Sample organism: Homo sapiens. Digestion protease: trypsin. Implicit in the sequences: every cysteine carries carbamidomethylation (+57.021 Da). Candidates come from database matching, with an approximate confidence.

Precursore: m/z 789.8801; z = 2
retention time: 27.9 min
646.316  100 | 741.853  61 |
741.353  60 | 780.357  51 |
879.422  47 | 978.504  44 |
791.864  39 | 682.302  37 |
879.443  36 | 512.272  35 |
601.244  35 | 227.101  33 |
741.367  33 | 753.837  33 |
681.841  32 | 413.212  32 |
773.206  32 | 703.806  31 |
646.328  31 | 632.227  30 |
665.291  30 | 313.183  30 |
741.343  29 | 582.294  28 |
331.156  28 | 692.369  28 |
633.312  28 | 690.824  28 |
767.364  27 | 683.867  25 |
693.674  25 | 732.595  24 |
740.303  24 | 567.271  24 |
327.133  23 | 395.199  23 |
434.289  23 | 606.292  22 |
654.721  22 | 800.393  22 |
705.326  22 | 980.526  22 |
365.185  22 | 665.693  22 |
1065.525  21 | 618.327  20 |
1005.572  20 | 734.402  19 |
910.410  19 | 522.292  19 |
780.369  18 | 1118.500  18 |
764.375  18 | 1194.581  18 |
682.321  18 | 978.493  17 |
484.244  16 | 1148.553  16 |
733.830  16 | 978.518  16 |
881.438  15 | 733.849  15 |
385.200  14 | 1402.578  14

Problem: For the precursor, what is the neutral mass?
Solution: Neutral mass: 1577.746 Da; formula: (m/z − 1.00728) × 2.

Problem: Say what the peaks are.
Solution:
y6	780.369
y7	879.422
y8	978.504
y9	1065.525
y10	1194.581
y11 2+	646.316
y12 2+	681.841
b6	601.244
b7-H2O	682.302

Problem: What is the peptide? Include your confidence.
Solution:
- SEAPESVVVDYNNR (prob. 0.90)

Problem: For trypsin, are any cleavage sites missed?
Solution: No site was missed.

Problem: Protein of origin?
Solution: Zinc finger and BTB domain-containing protein 10 (ZBTB10, Q96DT7), residues 469 to 482.

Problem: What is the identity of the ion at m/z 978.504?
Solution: The signal at m/z 978.504 is annotated y8: the last 8 residues (VVVDYNNR), charge 1+.

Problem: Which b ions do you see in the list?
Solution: b6.